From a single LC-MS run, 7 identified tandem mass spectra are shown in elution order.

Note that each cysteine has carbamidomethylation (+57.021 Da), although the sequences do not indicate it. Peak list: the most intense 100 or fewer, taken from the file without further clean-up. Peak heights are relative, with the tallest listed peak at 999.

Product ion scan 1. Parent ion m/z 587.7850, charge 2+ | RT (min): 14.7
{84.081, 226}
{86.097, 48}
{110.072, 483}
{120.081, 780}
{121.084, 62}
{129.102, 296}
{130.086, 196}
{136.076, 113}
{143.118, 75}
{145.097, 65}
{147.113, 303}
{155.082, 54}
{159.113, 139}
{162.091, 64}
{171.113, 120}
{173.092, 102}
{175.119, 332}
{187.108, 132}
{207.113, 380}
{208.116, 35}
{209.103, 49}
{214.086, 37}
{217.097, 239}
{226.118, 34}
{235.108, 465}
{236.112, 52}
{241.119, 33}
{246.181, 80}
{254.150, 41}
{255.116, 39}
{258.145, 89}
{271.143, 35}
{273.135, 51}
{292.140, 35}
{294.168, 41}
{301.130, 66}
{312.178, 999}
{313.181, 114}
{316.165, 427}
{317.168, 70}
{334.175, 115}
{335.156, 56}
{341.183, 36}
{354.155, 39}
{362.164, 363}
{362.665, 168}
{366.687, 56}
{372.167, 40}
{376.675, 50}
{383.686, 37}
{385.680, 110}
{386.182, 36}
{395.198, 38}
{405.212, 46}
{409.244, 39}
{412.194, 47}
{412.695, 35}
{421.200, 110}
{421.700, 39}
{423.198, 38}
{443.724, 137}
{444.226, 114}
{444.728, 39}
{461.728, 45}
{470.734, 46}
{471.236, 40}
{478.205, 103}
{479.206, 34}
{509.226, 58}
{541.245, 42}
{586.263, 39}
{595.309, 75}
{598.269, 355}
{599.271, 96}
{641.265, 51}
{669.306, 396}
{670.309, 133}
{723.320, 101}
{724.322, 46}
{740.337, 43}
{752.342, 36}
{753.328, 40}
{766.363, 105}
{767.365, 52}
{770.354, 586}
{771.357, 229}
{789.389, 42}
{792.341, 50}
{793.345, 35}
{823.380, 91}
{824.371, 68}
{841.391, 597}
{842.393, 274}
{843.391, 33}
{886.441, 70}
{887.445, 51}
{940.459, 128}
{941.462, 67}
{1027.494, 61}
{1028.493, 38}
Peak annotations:
  175.119 y1
  312.178 y2
  541.245 y4
  598.269 y5
  669.306 y6
  335.156 y6^2+
  770.354 y7
  385.680 y7^2+
  841.391 y8
  421.200 y8^2+
  940.459 y9
  470.734 y9^2+
  1027.494 y10
  235.108 b2
  334.175 b3
  405.212 b4
  294.168 y2-18
  752.342 y7-18
  753.328 y7-17
  376.675 y7-18^2+
  823.380 y8-18
  824.371 y8-17
  412.194 y8-18^2+
  461.728 y9-18^2+
  217.097 b2-18
  316.165 b3-18
  207.113 a2
  143.118 VA-28 internal
  145.097 AT-28 internal
  155.082 AT-18 internal
  159.113 SV-28 internal
  171.113 VA internal
  173.092 AT internal
  187.108 SV internal
  258.145 SVA internal
  110.072 immonium H
  120.081 immonium F
  121.084 immonium F isotope
  208.116 a2 isotope
  236.112 b2 isotope
  313.181 y2 isotope
  317.168 b3-18 isotope
  386.182 y7^2+ isotope
  412.695 y8-18^2+ isotope
  421.700 y8^2+ isotope
  471.236 y9^2+ isotope
  599.271 y5 isotope
  670.309 y6 isotope
  771.357 y7 isotope
  842.393 y8 isotope
  843.391 y8 2nd isotope
  941.462 y9 isotope
  1028.493 y10 isotope
Suggested sequence: FSVATAGNDHR
Confidence: 99%
Lower-ranked matches: none
Elemental formula: C49H75N17O17
Error: +2.4 ppm
Bonds covered: 9 of 10

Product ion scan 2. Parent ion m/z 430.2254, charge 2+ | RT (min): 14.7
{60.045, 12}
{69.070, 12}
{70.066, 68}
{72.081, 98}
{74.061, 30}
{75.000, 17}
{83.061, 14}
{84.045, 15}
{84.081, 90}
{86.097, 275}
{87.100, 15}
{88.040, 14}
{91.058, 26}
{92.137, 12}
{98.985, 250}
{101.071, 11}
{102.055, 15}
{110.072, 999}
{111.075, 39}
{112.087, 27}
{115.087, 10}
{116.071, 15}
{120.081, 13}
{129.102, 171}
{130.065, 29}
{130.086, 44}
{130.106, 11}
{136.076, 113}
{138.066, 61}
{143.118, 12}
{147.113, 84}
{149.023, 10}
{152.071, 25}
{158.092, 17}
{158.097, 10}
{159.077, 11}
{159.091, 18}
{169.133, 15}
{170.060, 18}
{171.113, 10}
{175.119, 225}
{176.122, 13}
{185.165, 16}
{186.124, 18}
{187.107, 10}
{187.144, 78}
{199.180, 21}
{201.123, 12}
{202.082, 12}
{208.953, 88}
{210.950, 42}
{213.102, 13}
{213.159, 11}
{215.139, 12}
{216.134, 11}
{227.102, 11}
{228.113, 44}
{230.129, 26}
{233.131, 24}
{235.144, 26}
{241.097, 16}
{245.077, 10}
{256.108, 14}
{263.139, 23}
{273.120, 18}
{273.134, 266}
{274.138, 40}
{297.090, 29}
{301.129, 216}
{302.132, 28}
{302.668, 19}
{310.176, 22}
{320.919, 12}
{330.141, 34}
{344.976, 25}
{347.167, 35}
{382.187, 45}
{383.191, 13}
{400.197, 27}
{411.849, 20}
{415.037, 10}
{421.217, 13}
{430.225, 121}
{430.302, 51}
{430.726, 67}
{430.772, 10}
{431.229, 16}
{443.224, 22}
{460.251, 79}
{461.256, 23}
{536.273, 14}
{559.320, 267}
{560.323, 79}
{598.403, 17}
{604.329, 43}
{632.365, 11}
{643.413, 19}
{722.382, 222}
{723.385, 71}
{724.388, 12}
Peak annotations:
  175.119 y1
  347.167 y3
  460.251 y4
  559.320 y5
  722.382 y6
  301.129 b2
  400.197 b3
  158.092 y1-17
  273.120 y2-17
  330.141 y3-17
  443.224 y4-17
  382.187 b3-18
  273.134 a2
  421.217 p-18^2+
  430.225 p^2+
  143.118 LG-28 internal
  171.113 LG internal
  185.165 VL-28 internal
  213.159 VL internal
  235.144 YV-28 internal
  263.139 YV internal
  72.081 immonium V
  86.097 immonium L/I
  88.040 immonium D
  110.072 immonium H
  112.087 immonium R-17
  136.076 immonium Y
  87.100 immonium L/I isotope
  111.075 immonium H isotope
  176.122 y1 isotope
  274.138 a2 isotope
  302.132 b2 isotope
  383.191 b3-18 isotope
  430.726 p^2+ isotope
  431.229 p^2+ 2nd isotope
  461.256 y4 isotope
  560.323 y5 isotope
  723.385 y6 isotope
  724.388 y6 2nd isotope
Suggested sequence: HYVLGDR
Confidence: 99%
Lower-ranked matches: none
Elemental formula: C38H58N12O11
Error: +1.7 ppm
Bonds covered: 5 of 6
Protein: Type 2 DNA topoisomerase 6 subunit A (top6A, O27089)
Residues: 48-54

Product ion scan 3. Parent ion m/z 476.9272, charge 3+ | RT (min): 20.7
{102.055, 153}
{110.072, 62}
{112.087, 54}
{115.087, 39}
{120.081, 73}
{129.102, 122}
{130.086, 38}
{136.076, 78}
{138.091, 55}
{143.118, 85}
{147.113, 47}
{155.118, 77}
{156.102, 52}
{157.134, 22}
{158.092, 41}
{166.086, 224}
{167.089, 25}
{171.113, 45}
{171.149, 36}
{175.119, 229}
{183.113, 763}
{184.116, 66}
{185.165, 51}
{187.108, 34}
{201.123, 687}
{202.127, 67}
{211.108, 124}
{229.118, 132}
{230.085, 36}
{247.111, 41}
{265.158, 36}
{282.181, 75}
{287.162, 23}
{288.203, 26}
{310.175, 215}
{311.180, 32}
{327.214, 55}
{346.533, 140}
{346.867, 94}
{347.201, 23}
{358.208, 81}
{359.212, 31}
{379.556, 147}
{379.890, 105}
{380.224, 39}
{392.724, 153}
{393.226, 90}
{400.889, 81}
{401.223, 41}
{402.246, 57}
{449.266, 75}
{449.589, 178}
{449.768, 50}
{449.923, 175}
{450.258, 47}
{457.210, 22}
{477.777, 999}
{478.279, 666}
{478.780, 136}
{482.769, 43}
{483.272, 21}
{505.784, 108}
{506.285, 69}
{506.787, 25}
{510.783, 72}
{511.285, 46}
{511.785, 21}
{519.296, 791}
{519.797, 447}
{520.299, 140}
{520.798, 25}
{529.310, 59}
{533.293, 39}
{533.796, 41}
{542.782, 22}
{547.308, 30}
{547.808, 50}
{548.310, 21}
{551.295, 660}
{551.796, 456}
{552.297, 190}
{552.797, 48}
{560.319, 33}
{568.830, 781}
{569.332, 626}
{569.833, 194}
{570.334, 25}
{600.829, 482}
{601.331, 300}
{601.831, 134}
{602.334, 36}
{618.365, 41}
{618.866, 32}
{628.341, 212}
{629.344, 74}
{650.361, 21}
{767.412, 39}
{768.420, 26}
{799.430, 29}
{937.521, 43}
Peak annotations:
  175.119 y1
  288.203 y2
  402.246 y3
  628.341 y5
  392.724 y6^2+
  449.266 y7^2+
  551.295 y9^2+
  600.829 y10^2+
  400.889 y10^3+
  650.361 y11^2+
  229.118 b2
  158.092 y1-17
  767.412 y6-17
  937.521 y8-17
  519.296 y9-64^2+
  542.782 y9-17^2+
  568.830 y10-64^2+
  618.365 y11-64^2+
  211.108 b2-18
  310.175 b3-18
  457.210 b4-18
  102.055 a1
  201.123 a2
  327.214 GIR internal
  112.087 immonium R-17
  202.127 a2 isotope
  311.180 b3-18 isotope
  393.226 y6^2+ isotope
  401.223 y10^3+ isotope
  449.768 y7^2+ isotope
  519.797 y9-64^2+ isotope
  520.299 y9-64^2+ 2nd isotope
  520.798 y9-64^2+ 3rd isotope
  551.796 y9^2+ isotope
  552.297 y9^2+ 2nd isotope
  552.797 y9^2+ 3rd isotope
  569.332 y10-64^2+ isotope
  569.833 y10-64^2+ 2nd isotope
  570.334 y10-64^2+ 3rd isotope
  601.331 y10^2+ isotope
  601.831 y10^2+ 2nd isotope
  602.334 y10^2+ 3rd isotope
  618.866 y11-64^2+ isotope
  629.344 y5 isotope
  768.420 y6-17 isotope
Suggested sequence: EVVM[Oxidation]GIRPENIR
Confidence: 99%
Lower-ranked matches: none
Elemental formula: C60H105N19O19S
Error: +3.0 ppm
Bonds covered: 9 of 11
Protein: ABC transporter related protein (Cthe_1862, A3DGK4)
Residues: 282-293

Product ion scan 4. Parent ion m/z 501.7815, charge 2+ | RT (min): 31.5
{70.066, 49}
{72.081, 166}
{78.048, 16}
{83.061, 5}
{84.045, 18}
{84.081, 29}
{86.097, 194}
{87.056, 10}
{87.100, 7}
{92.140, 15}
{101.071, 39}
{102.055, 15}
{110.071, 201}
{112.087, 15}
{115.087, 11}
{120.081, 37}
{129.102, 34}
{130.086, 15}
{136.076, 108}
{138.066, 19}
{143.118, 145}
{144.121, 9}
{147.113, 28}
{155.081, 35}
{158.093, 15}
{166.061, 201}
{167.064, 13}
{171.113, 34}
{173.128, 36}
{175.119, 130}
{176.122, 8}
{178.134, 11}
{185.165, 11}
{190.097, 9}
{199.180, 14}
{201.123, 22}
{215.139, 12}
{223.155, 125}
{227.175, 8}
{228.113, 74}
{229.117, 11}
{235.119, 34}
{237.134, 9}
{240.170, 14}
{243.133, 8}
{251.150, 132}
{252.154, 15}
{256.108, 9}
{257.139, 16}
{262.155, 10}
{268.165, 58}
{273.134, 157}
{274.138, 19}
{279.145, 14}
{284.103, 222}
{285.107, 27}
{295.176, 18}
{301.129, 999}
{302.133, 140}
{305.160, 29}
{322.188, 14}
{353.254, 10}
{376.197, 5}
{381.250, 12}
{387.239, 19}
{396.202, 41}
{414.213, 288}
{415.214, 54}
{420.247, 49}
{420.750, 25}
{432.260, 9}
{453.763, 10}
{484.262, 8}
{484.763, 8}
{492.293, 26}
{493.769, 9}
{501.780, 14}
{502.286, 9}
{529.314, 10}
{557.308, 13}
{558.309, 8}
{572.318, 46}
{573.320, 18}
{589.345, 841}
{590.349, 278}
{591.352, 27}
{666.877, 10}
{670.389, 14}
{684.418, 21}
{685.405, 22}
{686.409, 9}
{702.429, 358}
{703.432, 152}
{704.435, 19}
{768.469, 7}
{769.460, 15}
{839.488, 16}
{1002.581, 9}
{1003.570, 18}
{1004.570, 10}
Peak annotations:
  175.119 y1
  322.188 y2
  492.293 y4
  589.345 y5
  295.176 y5^2+
  702.429 y6
  839.488 y7
  420.247 y7^2+
  301.129 b2
  414.213 b3
  158.093 y1-17
  305.160 y2-17
  572.318 y5-17
  685.405 y6-17
  396.202 b3-18
  273.134 a2
  501.780 p^2+
  143.118 GI-28 internal
  155.081 PG internal
  171.113 GI internal
  223.155 HL-28 internal
  251.150 HL internal
  268.165 LPG internal
  381.250 LPGI internal
  70.066 immonium P
  86.097 immonium L/I
  110.071 immonium H
  112.087 immonium R-17
  120.081 immonium F
  136.076 immonium Y
  87.100 immonium L/I isotope
  144.121 GI-28 internal isotope
  176.122 y1 isotope
  252.154 HL internal isotope
  274.138 a2 isotope
  302.133 b2 isotope
  415.214 b3 isotope
  420.750 y7^2+ isotope
  502.286 p^2+ isotope
  573.320 y5-17 isotope
  590.349 y5 isotope
  591.352 y5 2nd isotope
  686.409 y6-17 isotope
  703.432 y6 isotope
  704.435 y6 2nd isotope
Suggested sequence: YHLPGIFR
Confidence: 99%
Lower-ranked matches: none
Elemental formula: C49H71N13O10
Error: +3.7 ppm
Bonds covered: 6 of 7
Protein: Putative creatinine amidohydrolase (Cst_c10320, L7VIX2)
Residues: 191-198

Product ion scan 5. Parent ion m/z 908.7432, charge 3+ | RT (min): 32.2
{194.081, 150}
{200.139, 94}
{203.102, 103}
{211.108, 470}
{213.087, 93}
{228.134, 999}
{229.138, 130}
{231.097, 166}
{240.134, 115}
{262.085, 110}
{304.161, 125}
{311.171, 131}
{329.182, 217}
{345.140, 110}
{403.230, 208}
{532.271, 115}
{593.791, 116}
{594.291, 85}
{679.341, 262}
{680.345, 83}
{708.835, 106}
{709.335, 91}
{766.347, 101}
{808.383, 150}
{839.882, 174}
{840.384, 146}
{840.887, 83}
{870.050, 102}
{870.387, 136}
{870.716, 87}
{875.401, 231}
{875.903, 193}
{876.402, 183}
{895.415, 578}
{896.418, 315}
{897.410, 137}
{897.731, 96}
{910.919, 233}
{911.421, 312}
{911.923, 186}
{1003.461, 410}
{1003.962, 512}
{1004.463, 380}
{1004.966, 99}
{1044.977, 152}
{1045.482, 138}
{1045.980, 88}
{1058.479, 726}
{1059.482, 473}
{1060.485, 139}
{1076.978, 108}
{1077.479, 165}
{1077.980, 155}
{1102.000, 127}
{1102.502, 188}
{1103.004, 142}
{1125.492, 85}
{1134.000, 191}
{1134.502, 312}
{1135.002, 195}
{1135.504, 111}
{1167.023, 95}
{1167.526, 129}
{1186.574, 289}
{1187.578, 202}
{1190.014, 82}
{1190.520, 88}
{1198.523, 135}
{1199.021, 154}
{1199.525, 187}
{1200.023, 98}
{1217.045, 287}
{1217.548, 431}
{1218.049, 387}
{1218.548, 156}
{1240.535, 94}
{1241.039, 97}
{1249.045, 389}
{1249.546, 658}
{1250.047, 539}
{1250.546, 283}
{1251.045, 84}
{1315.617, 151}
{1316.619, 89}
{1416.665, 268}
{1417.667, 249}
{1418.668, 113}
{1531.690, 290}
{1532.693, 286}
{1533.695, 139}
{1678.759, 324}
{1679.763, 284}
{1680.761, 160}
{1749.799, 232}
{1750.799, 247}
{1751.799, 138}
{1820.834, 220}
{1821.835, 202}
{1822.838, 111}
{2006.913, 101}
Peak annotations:
  304.161 y2
  403.230 y3
  532.271 y4
  679.341 y5
  808.383 y6
  895.415 y7
  1058.479 y8
  1186.574 y9
  593.791 y9^2+
  1315.617 y10
  1416.665 y11
  708.835 y11^2+
  1531.690 y12
  766.347 y12^2+
  1678.759 y13
  839.882 y13^2+
  1749.799 y14
  875.401 y14^2+
  1820.834 y15
  910.919 y15^2+
  1003.461 y17^2+
  1076.978 y18^2+
  1134.000 y19^2+
  1198.523 y20^2+
  1249.045 y21^2+
  228.134 b2
  329.182 b3
  1044.977 y18-64^2+
  1102.000 y19-64^2+
  1125.492 y19-17^2+
  1190.014 y20-17^2+
  1217.045 y21-64^2+
  1240.535 y21-17^2+
  211.108 b2-17
  311.171 b3-18
  840.384 b8-64
  911.421 b9-64
  200.139 a2
  203.102 TE-28 internal
  213.087 TE-18 internal
  231.097 TE internal
  262.085 NM[Oxidation] internal
  345.140 TEN internal
  229.138 b2 isotope
  594.291 y9^2+ isotope
  680.345 y5 isotope
  709.335 y11^2+ isotope
  875.903 y14^2+ isotope
  876.402 y14^2+ 2nd isotope
  896.418 y7 isotope
  1003.962 y17^2+ isotope
  1004.463 y17^2+ 2nd isotope
  1004.966 y17^2+ 3rd isotope
  1045.482 y18-64^2+ isotope
  1045.980 y18-64^2+ 2nd isotope
  1059.482 y8 isotope
  1060.485 y8 2nd isotope
  1077.479 y18^2+ isotope
  1077.980 y18^2+ 2nd isotope
  1102.502 y19-64^2+ isotope
  1103.004 y19-64^2+ 2nd isotope
  1134.502 y19^2+ isotope
  1135.002 y19^2+ 2nd isotope
  1135.504 y19^2+ 3rd isotope
  1187.578 y9 isotope
  1190.520 y20-17^2+ isotope
  1199.021 y20^2+ isotope
  1199.525 y20^2+ 2nd isotope
  1200.023 y20^2+ 3rd isotope
  1217.548 y21-64^2+ isotope
  1218.049 y21-64^2+ 2nd isotope
  1218.548 y21-64^2+ 3rd isotope
  1241.039 y21-17^2+ isotope
  1249.546 y21^2+ isotope
  1250.047 y21^2+ 2nd isotope
  1250.546 y21^2+ 3rd isotope
  1316.619 y10 isotope
  1417.667 y11 isotope
  1418.668 y11 2nd isotope
  1532.693 y12 isotope
  1533.695 y12 2nd isotope
  1679.763 y13 isotope
  1680.761 y13 2nd isotope
  1750.799 y14 isotope
  1751.799 y14 2nd isotope
  1821.835 y15 isotope
  1822.838 y15 2nd isotope
Suggested sequence: VQTENM[Oxidation]GQAAFDTEKYSEFEVER
Confidence: 99%
Lower-ranked matches: none
Elemental formula: C116H174N30O44S
Error: +2.1 ppm
Bonds covered: 19 of 22
Protein: 3-isopropylmalate dehydrogenase (leuB, A3DHI2)
Residues: 150-172

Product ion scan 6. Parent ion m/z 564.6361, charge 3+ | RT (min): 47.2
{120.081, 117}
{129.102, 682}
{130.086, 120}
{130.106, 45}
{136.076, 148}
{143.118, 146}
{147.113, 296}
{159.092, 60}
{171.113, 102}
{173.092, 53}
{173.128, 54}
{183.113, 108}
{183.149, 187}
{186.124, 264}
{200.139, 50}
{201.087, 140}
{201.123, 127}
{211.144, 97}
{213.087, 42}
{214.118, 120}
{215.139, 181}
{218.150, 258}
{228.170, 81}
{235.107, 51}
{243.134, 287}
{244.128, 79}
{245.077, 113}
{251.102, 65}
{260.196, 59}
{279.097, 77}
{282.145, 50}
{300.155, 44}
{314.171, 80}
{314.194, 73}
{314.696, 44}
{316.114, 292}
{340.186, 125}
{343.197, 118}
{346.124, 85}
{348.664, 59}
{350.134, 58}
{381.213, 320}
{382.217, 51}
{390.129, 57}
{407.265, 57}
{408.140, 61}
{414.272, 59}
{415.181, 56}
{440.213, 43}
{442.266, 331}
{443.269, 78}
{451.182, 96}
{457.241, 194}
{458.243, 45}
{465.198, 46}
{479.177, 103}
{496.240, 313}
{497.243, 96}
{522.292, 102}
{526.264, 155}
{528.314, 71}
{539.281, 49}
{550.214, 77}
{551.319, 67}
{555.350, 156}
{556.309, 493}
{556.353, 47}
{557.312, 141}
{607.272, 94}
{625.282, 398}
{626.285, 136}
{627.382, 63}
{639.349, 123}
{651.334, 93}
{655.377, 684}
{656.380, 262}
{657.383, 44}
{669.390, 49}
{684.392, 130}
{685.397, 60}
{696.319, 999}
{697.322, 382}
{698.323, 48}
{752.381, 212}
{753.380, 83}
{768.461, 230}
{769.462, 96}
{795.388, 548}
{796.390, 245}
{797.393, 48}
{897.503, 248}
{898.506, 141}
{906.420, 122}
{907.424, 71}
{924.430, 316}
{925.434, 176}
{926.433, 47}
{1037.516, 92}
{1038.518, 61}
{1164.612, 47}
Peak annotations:
  147.113 y1
  218.150 y2
  381.213 y3
  496.240 y4
  625.282 y5
  696.319 y6
  348.664 y6^2+
  795.388 y7
  924.430 y8
  1037.516 y9
  214.118 b2
  457.241 b4
  556.309 b5
  655.377 b6
  768.461 b7
  897.503 b8
  129.102 y1-18
  130.086 y1-17
  200.139 y2-18
  201.123 y2-17
  607.272 y5-18
  906.420 y8-18
  440.213 b4-17
  539.281 b5-17
  186.124 a2
  528.314 a5
  627.382 a6
  143.118 VA-28 internal
  171.113 VA internal
  173.092 AE-28 internal
  201.087 AE internal
  215.139 LE-28 internal
  235.107 YA internal
  243.134 LE internal
  244.128 KD internal
  245.077 ED internal
  251.102 DY-28 internal
  279.097 DY internal
  282.145 EVA-18 internal
  300.155 EVA internal
  314.171 DVV internal
  316.114 AED internal
  343.197 VKD internal
  350.134 DYA internal
  390.129 EDY-18 internal
  408.140 EDY internal
  415.181 VAED internal
  442.266 VKDV internal
  479.177 AEDY internal
  136.076 immonium Y
  130.106 y1-18 isotope
  382.217 y3 isotope
  443.269 VKDV internal isotope
  458.243 b4 isotope
  497.243 y4 isotope
  557.312 b5 isotope
  626.285 y5 isotope
  656.380 b6 isotope
  657.383 b6 2nd isotope
  697.322 y6 isotope
  698.323 y6 2nd isotope
  769.462 b7 isotope
  796.390 y7 isotope
  797.393 y7 2nd isotope
  898.506 b8 isotope
  907.424 y8-18 isotope
  925.434 y8 isotope
  926.433 y8 2nd isotope
  1038.518 y9 isotope
Suggested sequence: NVKDVVLEVAEDYAK
Confidence: 99%
Lower-ranked matches: none
Elemental formula: C75H122N18O26
Error: +5.1 ppm
Bonds covered: 12 of 14
Protein: Pyruvate synthase subunit PorA (Pyruvate oxidoreductasealpha chain) (POR) (Pyruvic-ferredoxin oxidoreductase subunit alpha) (COPRO5265_1197, B5Y9Q8)
Residues: 230-244
Looks chimeric with: KVPLEWIKPDGAGLTEDFIK/4 at m/z 564.82, with b2 228.170, y2 260.196, y3 407.265, y4 522.292, y5 651.334, y6 752.381

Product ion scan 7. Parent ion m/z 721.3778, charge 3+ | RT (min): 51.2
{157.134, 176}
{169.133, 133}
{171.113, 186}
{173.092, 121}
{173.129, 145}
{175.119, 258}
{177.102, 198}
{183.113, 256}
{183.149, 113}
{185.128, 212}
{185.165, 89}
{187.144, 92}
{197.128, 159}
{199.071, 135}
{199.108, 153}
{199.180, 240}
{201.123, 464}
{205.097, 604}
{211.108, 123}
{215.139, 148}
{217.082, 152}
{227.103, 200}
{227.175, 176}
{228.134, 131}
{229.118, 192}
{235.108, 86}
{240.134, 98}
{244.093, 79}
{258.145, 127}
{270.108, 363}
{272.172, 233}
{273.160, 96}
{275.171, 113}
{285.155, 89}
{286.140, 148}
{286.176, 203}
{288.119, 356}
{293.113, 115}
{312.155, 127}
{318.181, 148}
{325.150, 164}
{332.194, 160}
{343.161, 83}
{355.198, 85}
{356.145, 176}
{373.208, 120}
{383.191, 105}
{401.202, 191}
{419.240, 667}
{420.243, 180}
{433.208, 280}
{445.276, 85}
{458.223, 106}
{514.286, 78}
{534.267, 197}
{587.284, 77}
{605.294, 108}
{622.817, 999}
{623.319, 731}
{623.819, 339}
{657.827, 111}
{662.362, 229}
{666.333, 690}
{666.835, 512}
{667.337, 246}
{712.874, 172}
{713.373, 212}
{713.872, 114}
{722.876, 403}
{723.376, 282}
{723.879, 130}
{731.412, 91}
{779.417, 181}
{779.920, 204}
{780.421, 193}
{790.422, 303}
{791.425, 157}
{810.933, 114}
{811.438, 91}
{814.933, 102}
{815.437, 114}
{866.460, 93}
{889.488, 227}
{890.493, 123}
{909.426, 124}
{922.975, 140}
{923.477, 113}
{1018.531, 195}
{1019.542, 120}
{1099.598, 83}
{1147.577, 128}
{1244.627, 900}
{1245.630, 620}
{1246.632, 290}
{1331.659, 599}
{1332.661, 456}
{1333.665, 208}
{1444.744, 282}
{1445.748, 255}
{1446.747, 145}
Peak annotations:
  175.119 y1
  272.172 y2
  419.240 y3
  534.267 y4
  662.362 y5
  790.422 y6
  889.488 y7
  1018.531 y8
  1147.577 y9
  1244.627 y10
  622.817 y10^2+
  1331.659 y11
  666.333 y11^2+
  1444.744 y12
  779.417 y13^2+
  922.975 y16^2+
  205.097 b2
  318.181 b3
  433.208 b4
  605.294 b6
  814.933 b15^2+
  587.284 b6-18
  177.102 a2
  157.134 AI-28 internal
  171.113 GL internal
  173.092 TA internal
  173.129 LS-28 internal
  183.113 LS-18 internal
  185.128 AI internal
  199.071 DT-18 internal
  199.108 PE-28 internal
  199.180 IL-28 internal
  201.123 LS internal
  217.082 DT internal
  227.103 PE internal
  227.175 IL internal
  228.134 VQ internal
  229.118 LD internal
  270.108 DTA-18 internal
  286.140 GLD internal
  286.176 TAI internal
  288.119 DTA internal
  356.145 PEE internal
  401.202 LDTA internal
  420.243 y3 isotope
  623.319 y10^2+ isotope
  623.819 y10^2+ 2nd isotope
  666.835 y11^2+ isotope
  667.337 y11^2+ 2nd isotope
  779.920 y13^2+ isotope
  780.421 y13^2+ 2nd isotope
  791.425 y6 isotope
  815.437 b15^2+ isotope
  890.493 y7 isotope
  923.477 y16^2+ isotope
  1019.542 y8 isotope
  1245.630 y10 isotope
  1246.632 y10 2nd isotope
  1332.661 y11 isotope
  1333.665 y11 2nd isotope
  1445.748 y12 isotope
  1446.747 y12 2nd isotope
Suggested sequence: FGLDTAILSPEEVQKDFPR
Confidence: 99%
Lower-ranked matches: none
Elemental formula: C98H152N24O31
Error: +2.8 ppm
Bonds covered: 16 of 18
Protein: Proline dehydrogenase, beta subunit (COPRO5265_1206, B5Y9R7)
Residues: 113-131

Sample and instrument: Recorded for this sample: organism: SEM1b microbial consortium (Ruminiclostridium thermocellum, Coprothermobacter proteolyticus, Methanothermobacter thermautotrophicus and others); material: cells from culture; medium: spruce cellulose medium; time: 23 h. Digested with trypsin. The peptide ions were fragmented by HCD; the mass spectrometer was Q Exactive.